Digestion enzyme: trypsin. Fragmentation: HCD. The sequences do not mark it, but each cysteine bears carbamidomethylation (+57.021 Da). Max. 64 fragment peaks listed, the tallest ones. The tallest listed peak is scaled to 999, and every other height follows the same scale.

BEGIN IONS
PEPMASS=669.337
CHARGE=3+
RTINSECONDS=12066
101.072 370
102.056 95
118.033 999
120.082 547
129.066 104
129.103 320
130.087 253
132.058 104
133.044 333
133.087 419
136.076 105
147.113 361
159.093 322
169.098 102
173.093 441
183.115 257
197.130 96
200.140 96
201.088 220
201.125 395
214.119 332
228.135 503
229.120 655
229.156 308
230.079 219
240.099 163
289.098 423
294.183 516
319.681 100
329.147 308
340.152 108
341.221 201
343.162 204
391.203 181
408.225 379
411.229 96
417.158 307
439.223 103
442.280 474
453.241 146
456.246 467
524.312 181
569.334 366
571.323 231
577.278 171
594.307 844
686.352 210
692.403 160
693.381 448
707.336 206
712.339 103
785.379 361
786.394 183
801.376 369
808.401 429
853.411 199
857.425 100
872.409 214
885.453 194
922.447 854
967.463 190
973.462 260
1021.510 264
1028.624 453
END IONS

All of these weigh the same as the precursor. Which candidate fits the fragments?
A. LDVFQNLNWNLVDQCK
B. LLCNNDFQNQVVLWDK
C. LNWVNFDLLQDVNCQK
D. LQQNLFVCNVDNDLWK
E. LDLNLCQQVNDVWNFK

LDLNLCQQVNDVWNFK, choice E.

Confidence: firm, 99%
Ions assigned: {"101.072": "immonium Q", "120.082": "immonium F", "129.103": "y1-H2O", "130.087": "y1-NH3", "133.044": "immonium C(cam)", "147.113": "y1", "159.093": "immonium W", "200.140": "internal-LN-CO", "201.125": "a2", "214.119": "internal-VN", "228.135": "internal-LN", "229.120": "b2", "230.079": "internal-ND", "289.098": "internal-CQ", "294.183": "y2", "329.147": "internal-VND", "341.221": "internal-LNL", "343.162": "internal-DLN", "391.203": "y3-NH3", "408.225": "y3", "417.158": "internal-CQQ", "439.223": "b4-NH3", "456.246": "b4", "569.334": "b5", "577.278": "y4-NH3", "594.307": "y4", "693.381": "y5", "712.339": "b6-NH3", "808.401": "y6", "857.425": "b7", "922.447": "y7", "967.463": "b8-H2O", "1021.510": "y8"}